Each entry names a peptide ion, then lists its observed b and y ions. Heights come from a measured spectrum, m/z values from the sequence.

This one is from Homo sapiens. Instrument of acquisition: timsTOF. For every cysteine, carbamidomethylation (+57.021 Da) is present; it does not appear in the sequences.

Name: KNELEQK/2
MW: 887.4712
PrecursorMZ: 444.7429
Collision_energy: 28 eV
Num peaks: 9
243.145 99 b2
275.171 100 y2
372.188 73 b3
485.272 88 b4
517.298 100 y4
614.314 66 b5
646.341 67 y5
742.373 82 b6
760.384 80 y6

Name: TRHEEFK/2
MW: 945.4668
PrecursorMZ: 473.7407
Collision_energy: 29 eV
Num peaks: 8
294.181 67 y2
395.215 75 b3
423.224 97 y3
524.258 100 b4
552.266 58 y4
653.300 89 b5
689.325 34 y5
800.369 69 b6

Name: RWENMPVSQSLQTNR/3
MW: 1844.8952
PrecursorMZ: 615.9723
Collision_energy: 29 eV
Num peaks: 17
390.210 49 y3
407.687 65 b6^2
457.221 49 b7^2
467.241 87 y8^2
472.230 44 b3
518.268 80 y4
565.302 46 y10^2
586.273 91 b4
631.352 68 y5
717.314 70 b5
718.384 35 y6
846.443 17 y7
913.435 46 b7
933.475 100 y8
1000.467 37 b8
1032.543 45 y9
1129.596 52 y10

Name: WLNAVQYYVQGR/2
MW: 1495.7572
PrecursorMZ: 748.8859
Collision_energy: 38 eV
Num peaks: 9
360.199 56 y3
414.214 27 b3
459.267 15 y4
485.251 24 b4
622.331 100 y5
785.394 17 y6
913.453 56 y7
1012.521 50 y8
1083.558 22 y9

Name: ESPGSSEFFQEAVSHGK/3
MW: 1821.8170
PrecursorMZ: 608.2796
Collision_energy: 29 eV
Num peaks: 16
341.193 52 y3
428.220 73 y8^2
428.225 53 y4
458.188 41 b5
501.754 90 y9^2
527.294 74 y5
598.331 54 y6
674.263 47 b7
683.325 100 y12^2
726.841 47 y13^2
727.373 73 y7
755.352 57 y14^2
803.878 65 y15^2
821.331 41 b8
855.432 32 y8
1002.500 69 y9

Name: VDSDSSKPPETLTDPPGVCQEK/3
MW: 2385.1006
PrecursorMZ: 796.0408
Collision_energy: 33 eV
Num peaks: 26
457.724 100 y8^2
504.194 15 b5
515.237 42 y9^2
564.245 29 y4
622.303 20 y11^2
628.804 23 b12^2
679.328 2 b13^2
719.321 14 b7
720.334 18 y6
736.841 57 b14^2
737.348 25 y13^2
785.368 55 b15^2
785.875 20 y14^2
817.387 13 y7
834.401 15 y15^2
914.440 27 y8
985.480 20 y18^2
1029.467 23 y9
1042.469 17 b10
1086.510 24 y20^2
1130.515 2 y10
1143.516 12 b11
1144.023 23 y21^2
1256.600 7 b12
1472.675 15 b14
1473.689 17 y13